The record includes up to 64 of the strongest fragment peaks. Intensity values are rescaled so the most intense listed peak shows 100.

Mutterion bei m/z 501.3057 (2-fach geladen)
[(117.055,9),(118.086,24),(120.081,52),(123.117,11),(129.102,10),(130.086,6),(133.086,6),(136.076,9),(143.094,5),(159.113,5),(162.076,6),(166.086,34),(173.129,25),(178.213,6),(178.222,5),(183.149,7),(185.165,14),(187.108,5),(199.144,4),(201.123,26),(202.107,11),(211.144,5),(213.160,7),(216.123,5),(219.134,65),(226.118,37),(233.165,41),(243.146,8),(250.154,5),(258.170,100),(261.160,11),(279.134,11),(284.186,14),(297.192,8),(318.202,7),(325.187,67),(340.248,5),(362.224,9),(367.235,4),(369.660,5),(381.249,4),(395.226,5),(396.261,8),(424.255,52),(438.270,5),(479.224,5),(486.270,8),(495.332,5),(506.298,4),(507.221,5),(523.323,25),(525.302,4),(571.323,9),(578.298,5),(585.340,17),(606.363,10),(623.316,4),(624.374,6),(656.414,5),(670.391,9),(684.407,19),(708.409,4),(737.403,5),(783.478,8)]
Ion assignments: 118.086 [y(1)], 219.134 [y(2)], 318.202 [y(3)], 261.160 [b(2)], 486.270 [b(4)], 585.340 [b(5)], 684.407 [b(6)], 783.478 [b(7)], 201.123 [y(2)-H2O], 243.146 [b(2)-H2O], 233.165 [a(2)], 656.414 [a(6)], 325.187 [internal PQV], 424.255 [internal PQVV], 438.270 [internal LPQV], 523.323 [internal PQVVV], 624.374 [internal PQVVVT], 120.081 [immonium F]
Candidate sequences: {"FLPQVVVTV": "confident"}
Calculated mass: 1000.5957 Da
Matched intensity: 48%
Bond coverage: 6 of 8
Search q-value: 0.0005
Protein: Autophagy-related protein 2 homolog A (ATG2A, Q2TAZ0)
Protein positions: 732-740
Taxon: Homo sapiens
Precursor neutral mass: 1000.597 Da
Stretches of unproven order: F1-L2, P3-Q4

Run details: The biological material was derived from Homo sapiens. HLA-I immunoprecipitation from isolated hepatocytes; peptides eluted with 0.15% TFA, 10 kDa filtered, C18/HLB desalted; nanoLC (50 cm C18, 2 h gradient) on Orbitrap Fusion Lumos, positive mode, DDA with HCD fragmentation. Recorded for this sample: extract: HLA-I bound peptides (immunoprecipitation). The peptides went into the measurement without being digested by a protease. Spectra from Orbitrap Fusion Lumos, fragmentation method HCD.